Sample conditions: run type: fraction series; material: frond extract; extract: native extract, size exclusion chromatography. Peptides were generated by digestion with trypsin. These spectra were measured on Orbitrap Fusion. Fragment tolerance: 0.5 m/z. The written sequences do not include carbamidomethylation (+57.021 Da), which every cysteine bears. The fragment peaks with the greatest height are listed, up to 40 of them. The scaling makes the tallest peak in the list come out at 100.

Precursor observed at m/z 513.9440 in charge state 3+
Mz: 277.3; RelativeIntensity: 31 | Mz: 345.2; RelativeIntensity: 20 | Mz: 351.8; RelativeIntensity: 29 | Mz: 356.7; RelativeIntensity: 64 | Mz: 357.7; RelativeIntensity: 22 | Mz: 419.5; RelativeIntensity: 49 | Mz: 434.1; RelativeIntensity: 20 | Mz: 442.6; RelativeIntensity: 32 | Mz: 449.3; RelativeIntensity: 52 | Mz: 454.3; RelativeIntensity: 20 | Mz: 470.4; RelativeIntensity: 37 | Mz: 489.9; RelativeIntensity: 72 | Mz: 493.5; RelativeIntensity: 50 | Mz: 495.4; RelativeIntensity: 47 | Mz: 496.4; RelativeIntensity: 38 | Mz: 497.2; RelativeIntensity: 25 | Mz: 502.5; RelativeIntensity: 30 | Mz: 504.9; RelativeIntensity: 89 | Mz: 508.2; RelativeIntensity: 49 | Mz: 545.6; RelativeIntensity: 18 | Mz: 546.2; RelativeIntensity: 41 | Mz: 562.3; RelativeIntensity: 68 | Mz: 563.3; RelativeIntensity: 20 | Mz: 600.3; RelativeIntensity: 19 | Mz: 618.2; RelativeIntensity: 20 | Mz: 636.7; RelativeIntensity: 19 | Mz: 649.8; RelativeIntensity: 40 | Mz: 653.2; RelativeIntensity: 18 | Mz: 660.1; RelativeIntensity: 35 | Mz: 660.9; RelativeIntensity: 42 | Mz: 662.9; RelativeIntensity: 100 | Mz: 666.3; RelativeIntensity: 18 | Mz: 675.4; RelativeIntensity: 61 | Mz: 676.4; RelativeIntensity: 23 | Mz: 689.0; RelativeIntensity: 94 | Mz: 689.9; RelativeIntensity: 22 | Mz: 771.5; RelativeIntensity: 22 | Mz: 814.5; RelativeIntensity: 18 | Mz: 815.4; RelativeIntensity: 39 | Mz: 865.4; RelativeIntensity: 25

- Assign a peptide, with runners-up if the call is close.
  YGDRPIYLLNTSK
P(correct): 99%

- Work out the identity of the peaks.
  351.8: b6 2+
419.5: y7 2+
449.3: y4
489.9: b8 2+
508.2: prec-H2O 3+
546.2: b9 2+
562.3: y5
563.3: y5 isotope
675.4: y6
676.4: y6 isotope
689.0: y12 2+
865.4: b7

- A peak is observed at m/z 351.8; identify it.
  The annotation at m/z 351.8 is b6 2+, which stands for the first 6 residues (YGDRPI), charge 2+.

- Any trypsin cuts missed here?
  Missed cleavages: none.

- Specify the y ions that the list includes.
  y4, y5, y6, y7 and y12.

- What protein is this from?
  NAD-dependent epimerase/dehydratase domain-containing protein (KP509_32G073400, A0A8T2QW73), residues 293 to 305.